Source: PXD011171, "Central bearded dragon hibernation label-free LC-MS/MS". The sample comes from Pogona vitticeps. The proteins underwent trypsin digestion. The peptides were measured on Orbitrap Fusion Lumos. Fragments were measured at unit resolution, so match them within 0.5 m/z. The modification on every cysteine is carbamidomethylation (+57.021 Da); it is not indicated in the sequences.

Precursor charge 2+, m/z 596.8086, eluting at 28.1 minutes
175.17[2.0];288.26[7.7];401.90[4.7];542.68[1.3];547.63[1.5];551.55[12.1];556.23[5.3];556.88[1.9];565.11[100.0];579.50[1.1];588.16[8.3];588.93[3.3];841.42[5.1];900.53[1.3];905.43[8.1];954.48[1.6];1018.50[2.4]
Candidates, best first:
1. M[Oxidation]KDRTQELR | confident
Chemical formula: C47H85N17O17S
Precursor mass error: -0.3 ppm
Intensity explained: 21%
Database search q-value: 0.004
Neutral mass: 1191.603 Da
Matched peaks: [(175.17, "y1"), (288.26, "y2"), (401.90, "y6(2+)"), (588.16, "parent-H2O(2+)"), (900.53, "y7-NH3"), (905.43, "b7"), (1018.50, "b8")]